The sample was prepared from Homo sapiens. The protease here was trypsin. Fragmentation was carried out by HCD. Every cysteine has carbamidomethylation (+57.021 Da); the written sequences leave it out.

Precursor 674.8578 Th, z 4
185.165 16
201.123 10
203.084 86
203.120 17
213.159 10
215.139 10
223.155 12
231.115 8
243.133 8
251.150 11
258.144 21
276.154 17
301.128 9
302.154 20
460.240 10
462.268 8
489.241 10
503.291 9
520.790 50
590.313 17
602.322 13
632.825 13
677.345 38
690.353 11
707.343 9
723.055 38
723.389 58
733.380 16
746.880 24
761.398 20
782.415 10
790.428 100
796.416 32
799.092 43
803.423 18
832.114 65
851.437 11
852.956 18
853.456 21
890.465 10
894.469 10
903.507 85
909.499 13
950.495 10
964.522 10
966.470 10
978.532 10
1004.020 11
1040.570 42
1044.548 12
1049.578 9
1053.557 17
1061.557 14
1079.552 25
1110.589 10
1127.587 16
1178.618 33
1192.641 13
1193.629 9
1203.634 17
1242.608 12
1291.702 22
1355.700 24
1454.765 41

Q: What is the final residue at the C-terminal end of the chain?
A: K, lysine.

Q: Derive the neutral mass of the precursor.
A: The neutral mass is 2695.402 Da, from (m/z − 1.00728) × 4.

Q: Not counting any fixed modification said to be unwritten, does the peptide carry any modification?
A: The answer is no.

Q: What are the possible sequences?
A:
1) AMVLDLRAFYAELYHIISSNLEK	near certain, 99%

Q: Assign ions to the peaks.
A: 276.154 = y2; 590.313 = y5; 677.345 = y6; 790.428 = y7; 903.507 = y8; 1040.570 = y9; 520.790 = y9^2; 1203.634 = y10; 602.322 = y10^2; 723.389 = y12^2; 723.055 = y18^3; 761.398 = y19^3; 799.092 = y20^3; 832.114 = y21^3; 203.084 = b2; 302.154 = b3; 258.144 = y2-H2O; 782.415 = b7-NH3; 853.456 = b8-NH3; 185.165 = int VL-CO; 201.123 = int IS; 203.120 = int MV-CO; 213.159 = int VL; 215.139 = int EL-CO; 223.155 = int HI-CO; 231.115 = int MV; 243.133 = int EL; 251.150 = int HI; 301.128 = int YH

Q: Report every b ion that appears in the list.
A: b2 and b3.

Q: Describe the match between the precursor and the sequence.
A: The calculated m/z comes out at 674.8584, for an error of -0.8 ppm.

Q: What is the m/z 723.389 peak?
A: The peak at m/z 723.389 comes from y12^2, that is, the last 12 residues (ELYHIISSNLEK), charge 2+.

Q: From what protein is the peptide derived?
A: Proteasome activator complex subunit 2 (PSME2, Q9UL46), residues 204 to 226.